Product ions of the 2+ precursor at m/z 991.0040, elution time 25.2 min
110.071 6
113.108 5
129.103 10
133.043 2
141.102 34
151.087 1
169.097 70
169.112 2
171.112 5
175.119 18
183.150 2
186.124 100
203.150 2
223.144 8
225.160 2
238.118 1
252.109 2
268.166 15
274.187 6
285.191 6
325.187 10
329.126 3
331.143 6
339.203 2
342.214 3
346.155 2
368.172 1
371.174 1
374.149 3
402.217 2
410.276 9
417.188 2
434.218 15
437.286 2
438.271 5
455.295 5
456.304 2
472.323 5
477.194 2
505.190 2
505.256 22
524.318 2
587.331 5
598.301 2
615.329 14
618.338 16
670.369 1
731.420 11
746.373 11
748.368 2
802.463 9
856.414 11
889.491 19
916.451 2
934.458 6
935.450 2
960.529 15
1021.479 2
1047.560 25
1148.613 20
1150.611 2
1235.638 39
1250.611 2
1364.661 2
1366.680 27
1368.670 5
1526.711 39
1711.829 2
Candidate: LGVK[Carbamidomethyl]C[Carbamidomethyl]MSTSASALLAC[Carbamidomethyl]VR
Probability correct: 90%
Elemental formula: C81H145N25O26S3 | Monoisotopic mass: 1979.9955 Da | Intensity explained: 54% | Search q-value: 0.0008 | Residues whose order the peaks leave open: L1-G2
Marked peaks:
* 133.043 = imm C(cam)
* 171.112 = b2
* 175.119 = y1
* 274.187 = y2
* 285.191 = int(VK[Carbamidomethyl])
* 331.143 = int(AC[Carbamidomethyl]V)
* 342.214 = int(GVK[Carbamidomethyl])
* 346.155 = int(K[Carbamidomethyl]C[Carbamidomethyl])
* 417.188 = y3-NH3
* 434.218 = y3
* 437.286 = b4-H2O
* 438.271 = b4-NH3
* 455.295 = b4
* 477.194 = int(K[Carbamidomethyl]C[Carbamidomethyl]M)
* 505.256 = y4
* 587.331 = a5
* 598.301 = b5-NH3
* 615.329 = b5
* 618.338 = y5
* 731.420 = y6
* 746.373 = b6
* 802.463 = y7
* 856.414 = y15++
* 889.491 = y8
* 934.458 = b8
* 960.529 = y9
* 1021.479 = b9
* 1047.560 = y10
* 1148.613 = y11
* 1235.638 = y12
* 1366.680 = y13
* 1526.711 = y14
* 1711.829 = y15

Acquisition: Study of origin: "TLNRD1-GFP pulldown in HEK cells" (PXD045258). The sample analysed here came from Homo sapiens. Conditions of this sample: strain: HEK293T; material: cell lysate; genotype: transient expression of GFP-TLNRD1; treatment: GFP-TLNRD1 bait; medium: DMEM with 10% fetal bovine serum; extract: GFP-Trap pulldown. Enzyme used for proteolysis: trypsin. Data were collected with HCD fragmentation on Orbitrap Fusion Lumos.